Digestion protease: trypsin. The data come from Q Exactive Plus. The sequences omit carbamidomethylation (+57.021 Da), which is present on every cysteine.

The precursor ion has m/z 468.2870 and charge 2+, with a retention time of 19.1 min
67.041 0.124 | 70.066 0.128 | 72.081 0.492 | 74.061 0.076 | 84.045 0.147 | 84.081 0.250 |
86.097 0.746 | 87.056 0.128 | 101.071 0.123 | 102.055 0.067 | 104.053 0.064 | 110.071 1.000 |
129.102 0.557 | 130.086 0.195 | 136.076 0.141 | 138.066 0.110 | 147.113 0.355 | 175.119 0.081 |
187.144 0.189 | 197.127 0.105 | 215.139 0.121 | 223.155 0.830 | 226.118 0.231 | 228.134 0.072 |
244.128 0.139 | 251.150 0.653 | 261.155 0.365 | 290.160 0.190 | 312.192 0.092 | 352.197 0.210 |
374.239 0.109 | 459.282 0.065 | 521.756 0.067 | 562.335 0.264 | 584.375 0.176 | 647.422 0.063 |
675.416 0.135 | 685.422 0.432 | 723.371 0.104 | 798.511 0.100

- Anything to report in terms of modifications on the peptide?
  Negative.

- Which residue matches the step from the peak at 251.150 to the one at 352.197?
  Subtraction gives 101.047, which matches the residue mass of threonine (T) (101.048).

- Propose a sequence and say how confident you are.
  HITPLLNK
Assignment confidence: high, 99%
Competing matches: none

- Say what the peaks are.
  147.113 y1, 261.155 y2, 374.239 y3, 584.375 y5, 685.422 y6, 798.511 y7, 251.150 b2, 352.197 b3, 562.335 b5, 675.416 b6, 129.102 y1-H2O, 130.086 y1-NH3, 244.128 y2-NH3, 223.155 a2, 647.422 a6, 459.282 precursor-H2O(2+), 187.144 IT-CO internal, 197.127 IT-H2O internal, 215.139 IT internal, 228.134 LN internal, 312.192 ITP internal, 70.066 imm P, 74.061 imm T, 84.081 imm K-NH3, 86.097 imm L/I, 87.056 imm N, 110.071 imm H